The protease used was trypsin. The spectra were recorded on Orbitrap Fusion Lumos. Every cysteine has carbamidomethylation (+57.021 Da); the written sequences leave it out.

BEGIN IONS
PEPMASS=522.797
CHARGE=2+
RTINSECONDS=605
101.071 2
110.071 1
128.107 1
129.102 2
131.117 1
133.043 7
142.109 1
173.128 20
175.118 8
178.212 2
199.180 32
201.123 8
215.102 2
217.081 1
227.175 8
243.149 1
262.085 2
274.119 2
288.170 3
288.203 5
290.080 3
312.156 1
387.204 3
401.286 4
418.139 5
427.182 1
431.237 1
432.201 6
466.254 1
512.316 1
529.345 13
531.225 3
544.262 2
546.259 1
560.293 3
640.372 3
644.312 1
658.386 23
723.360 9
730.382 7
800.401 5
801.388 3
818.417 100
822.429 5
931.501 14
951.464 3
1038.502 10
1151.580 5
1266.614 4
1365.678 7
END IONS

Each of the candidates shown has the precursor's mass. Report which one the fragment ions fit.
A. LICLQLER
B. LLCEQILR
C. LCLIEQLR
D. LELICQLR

Choose B, LLCEQILR. b and y ion matches: 7 for A, 11 for B, 7 for C and 4 for D.

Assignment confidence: near certain, 99%
Fragment assignments: immonium Q 101.071 | immonium C(cam) 133.043 | y1+ 175.118 | a2+ 199.180 | b2+ 227.175 | internal-CE-CO 262.085 | internal-LC 274.119 | y2+ 288.203 | internal-CE 290.080 | b3+ 387.204 | y3+ 401.286 | internal-CEQ 418.139 | y7++ 466.254 | y4-NH3+ 512.316 | y4+ 529.345 | internal-LCEQ 531.225 | y5-H2O+ 640.372 | b5+ 644.312 | y5+ 658.386 | y6-H2O+ 800.401 | y6-NH3+ 801.388 | y6+ 818.417 | y7+ 931.501